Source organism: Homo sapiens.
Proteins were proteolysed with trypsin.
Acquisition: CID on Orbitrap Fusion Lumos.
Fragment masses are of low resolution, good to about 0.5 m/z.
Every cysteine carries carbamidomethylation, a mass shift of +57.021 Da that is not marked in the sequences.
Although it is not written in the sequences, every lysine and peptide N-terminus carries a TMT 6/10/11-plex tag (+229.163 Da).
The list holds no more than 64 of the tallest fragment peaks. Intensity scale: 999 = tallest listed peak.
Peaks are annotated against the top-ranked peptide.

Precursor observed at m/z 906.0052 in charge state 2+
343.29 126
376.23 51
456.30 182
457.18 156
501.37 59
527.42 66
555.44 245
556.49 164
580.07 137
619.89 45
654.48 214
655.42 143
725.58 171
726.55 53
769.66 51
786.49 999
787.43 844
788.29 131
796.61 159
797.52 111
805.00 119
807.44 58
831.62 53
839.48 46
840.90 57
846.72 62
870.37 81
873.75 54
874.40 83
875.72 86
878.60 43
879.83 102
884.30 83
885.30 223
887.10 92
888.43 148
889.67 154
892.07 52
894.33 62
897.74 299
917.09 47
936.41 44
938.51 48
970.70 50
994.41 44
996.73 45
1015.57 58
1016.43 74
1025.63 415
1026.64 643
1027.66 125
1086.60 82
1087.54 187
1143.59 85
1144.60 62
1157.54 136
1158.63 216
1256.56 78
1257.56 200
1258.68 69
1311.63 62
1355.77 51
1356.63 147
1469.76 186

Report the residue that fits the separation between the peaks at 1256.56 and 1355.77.
The residue mass of valine (V) is 99.07, which matches the gap of 99.21.

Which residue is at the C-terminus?
Arginine [R].

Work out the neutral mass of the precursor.
(m/z − 1.00728) × 2 = 1809.996 Da.

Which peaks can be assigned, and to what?
- y4+, 501.37
- y7+, 786.49
- y9+, 1015.57
- y10+, 1086.60
- y11+, 1157.54
- y12+, 1256.56
- y13+, 1355.77
- b1+, 343.29
- b2+, 456.30
- b3+, 555.44
- b4+, 654.48
- b5+, 725.58
- b6+, 796.61
- b8+, 1025.63
- y12-H2O++, 619.89
- a3+, 527.42
- b5+ 13C, 726.55

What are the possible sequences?
ILVVAANDGPMPQTR
ID confidence: 99%

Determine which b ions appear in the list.
b1, b2, b3, b4, b5, b6 and b8.